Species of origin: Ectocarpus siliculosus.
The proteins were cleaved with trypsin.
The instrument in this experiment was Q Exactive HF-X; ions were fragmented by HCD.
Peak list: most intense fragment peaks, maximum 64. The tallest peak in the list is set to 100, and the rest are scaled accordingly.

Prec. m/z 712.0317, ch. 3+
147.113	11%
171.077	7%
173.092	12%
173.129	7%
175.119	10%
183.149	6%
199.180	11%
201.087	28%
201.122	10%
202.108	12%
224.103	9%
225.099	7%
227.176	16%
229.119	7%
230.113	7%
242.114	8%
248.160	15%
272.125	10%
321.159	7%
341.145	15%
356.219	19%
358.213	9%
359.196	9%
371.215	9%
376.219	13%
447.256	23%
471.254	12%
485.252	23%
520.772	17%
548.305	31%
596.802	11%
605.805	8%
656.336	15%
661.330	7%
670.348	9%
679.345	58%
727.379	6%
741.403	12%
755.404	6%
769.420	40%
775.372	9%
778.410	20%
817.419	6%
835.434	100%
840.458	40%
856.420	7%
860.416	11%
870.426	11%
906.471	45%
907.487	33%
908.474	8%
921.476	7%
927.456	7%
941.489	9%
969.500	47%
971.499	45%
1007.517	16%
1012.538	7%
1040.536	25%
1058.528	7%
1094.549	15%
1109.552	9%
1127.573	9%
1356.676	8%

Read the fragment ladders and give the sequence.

Neutral mass 2133.073 Da (precursor m/z 712.0317, 3+).

The y series is read from the C-terminus and starts from water plus a proton (19.018):
y1 147.113: +128.095 = K
y2 248.160: +101.047 = T
y3 376.219: +128.059 = Q
y4 447.256: +71.037 = A
y5 548.305: +101.049 = T
y6 679.345: +131.040 = M
y7 778.410: +99.065 = V
y8 835.434: +57.024 = G
y9 906.471: +71.037 = A
y10 1007.517: +101.046 = T
y11 1094.549: +87.032 = S
What is left from the last y ion to MH+: 1039.53 = residues left unassigned

For the b series, read from the N-terminus and start from a proton (1.007):
b(n) 272.125: +271.118 = possibly D + R (order not shown)
b(n) 656.336: +384.211 = residues left unassigned
b(n) 769.420: +113.084 = L/I
b(n) 840.458: +71.038 = A
b(n) 969.500: +129.042 = E
b(n) 1040.536: +71.036 = A
b(n) 1127.573: +87.037 = S
b(n) 1356.676: +229.103 = possibly Q + T (order not shown)

These steps get as far as {271.118}{384.211}LAEASTAGVMTAQTK, leaving the gaps open. Any L could be I.

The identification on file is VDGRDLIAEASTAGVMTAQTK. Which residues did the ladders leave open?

The gap of 271.118 is VDG, calculated 271.117.
The gap of 384.211 is RDL, calculated 384.212.
Peptide mass: 2133.074 Da (calculated).

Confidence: confident
Ions assigned: y1 147.113 | y2 248.160 | y3 376.219 | y4 447.256 | y5 548.305 | y6 679.345 | y7 778.410 | y8 835.434 | y9 906.471 | y10 1007.517 | y11 1094.549 | b3 272.125 | b6 656.336 | b7 769.420 | b8 840.458 | b9 969.500 | b9++ 485.252 | b10 1040.536 | b10++ 520.772 | b11 1127.573 | b14 1356.676 | y3-H2O 358.213 | y3-NH3 359.196 | y6-H2O 661.330 | y8-H2O 817.419 | b11-H2O 1109.552 | b12-H2O++ 605.805 | a10 1012.538 | int TA 173.092 | int LI-CO 199.180 | int AE 201.087 | int DL-CO 201.122 | int LI 227.176 | int DL 229.119 | int QT 230.113